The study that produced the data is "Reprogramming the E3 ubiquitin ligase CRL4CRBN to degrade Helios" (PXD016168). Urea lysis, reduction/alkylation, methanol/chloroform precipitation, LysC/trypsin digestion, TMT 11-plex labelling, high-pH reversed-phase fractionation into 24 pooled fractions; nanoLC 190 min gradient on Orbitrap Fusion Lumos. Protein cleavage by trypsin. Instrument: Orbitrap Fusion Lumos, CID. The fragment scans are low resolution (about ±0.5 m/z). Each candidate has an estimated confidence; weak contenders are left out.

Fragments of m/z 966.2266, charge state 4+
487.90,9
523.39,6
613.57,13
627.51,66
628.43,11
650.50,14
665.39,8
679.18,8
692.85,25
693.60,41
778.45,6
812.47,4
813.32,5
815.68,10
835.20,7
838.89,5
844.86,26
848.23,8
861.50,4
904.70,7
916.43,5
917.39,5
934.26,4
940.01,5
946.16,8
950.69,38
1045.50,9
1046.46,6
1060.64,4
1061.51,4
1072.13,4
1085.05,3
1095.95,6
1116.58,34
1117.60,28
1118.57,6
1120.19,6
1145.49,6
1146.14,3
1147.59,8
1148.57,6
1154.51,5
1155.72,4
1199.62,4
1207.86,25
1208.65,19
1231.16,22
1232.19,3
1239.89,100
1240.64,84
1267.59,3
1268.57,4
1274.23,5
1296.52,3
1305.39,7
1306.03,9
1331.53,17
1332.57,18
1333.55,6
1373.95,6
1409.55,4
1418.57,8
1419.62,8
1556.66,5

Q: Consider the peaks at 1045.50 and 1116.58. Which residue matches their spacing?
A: Here the gap is 71.08, a match for alanine (A) with its residue mass of 71.04.

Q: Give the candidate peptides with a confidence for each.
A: [Acetyl]-SYK[TMT6plex]PNLAAHMPAAALNAAGSVHSPSTSM[Oxidation]ATSSQYR
Confidence: confident

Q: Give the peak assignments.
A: 1147.59 [y10]; 1331.53 [y12]; 1418.57 [y13]; 778.45 [y14 2+]; 1120.19 [y22 2+]; 1239.89 [y25 2+]; 650.50 [b3]; 861.50 [b5]; 487.90 [b6 2+]; 1045.50 [b7]; 1116.58 [b8]; 627.51 [b9 2+]; 692.85 [b10 2+]; 665.39 [b17 3+]; 815.68 [b22 3+]; 1306.03 [b24-H2O 2+ or b24-NH3 2+]; 1117.60 [b8 isotope]; 1148.57 [y10 isotope]; 1332.57 [y12 isotope]; 1419.62 [y13 isotope]

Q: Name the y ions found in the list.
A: y10, y12, y13, y14, y22 and y25.

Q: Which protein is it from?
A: Cyclin-dependent kinase 2-associated protein 1 (CDK2AP1, O14519), residues 2 to 36.

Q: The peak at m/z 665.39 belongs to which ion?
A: m/z 665.39: b17 3+, the first 17 residues (SYKPNLAAHMPAAALNA), charge 3+.

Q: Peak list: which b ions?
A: b3, b5, b6, b7, b8, b9, b10, b17 and b22.